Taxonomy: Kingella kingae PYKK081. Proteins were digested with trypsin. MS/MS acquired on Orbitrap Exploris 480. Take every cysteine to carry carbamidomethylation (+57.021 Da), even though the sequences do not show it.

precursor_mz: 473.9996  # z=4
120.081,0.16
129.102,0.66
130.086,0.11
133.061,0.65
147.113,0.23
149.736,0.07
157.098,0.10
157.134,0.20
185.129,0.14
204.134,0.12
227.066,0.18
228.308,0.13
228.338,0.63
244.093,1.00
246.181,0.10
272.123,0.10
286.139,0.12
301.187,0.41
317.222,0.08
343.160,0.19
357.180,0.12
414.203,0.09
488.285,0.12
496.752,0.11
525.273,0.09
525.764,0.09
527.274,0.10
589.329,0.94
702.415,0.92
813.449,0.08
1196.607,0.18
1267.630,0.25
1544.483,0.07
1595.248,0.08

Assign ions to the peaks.
147.113 [y(1) +K]; 204.134 [y(2) +G]; 301.187 [y(3) +P]; 496.752 [y(9)²⁺]; 525.273 [y(10)²⁺ +G]; 1196.607 [y(11) +F]; 1267.630 [y(12) +A]; 185.129 [b(2) +IA]; 527.274 [b(6)]; 129.102 [y(1)-H2O]; 130.086 [y(1)-NH3]; 157.134 [a(2)]; 272.123 [internal GVD]; 286.139 [internal VDA]; 343.160 [internal AGVD]; 120.081 [imm. F]

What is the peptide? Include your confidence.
{"IAGVDAVAFGHAHAQFPGK": "99%"}
Further peaks fit a co-eluting peptide: DQITGNAVK/2 at m/z 473.25, with 244.093 [b(2)]; 246.181 [y(2)]; 357.180 [b(3)]; 488.285 [y(5)]; 589.329 [y(6)]; 702.415 [y(7)]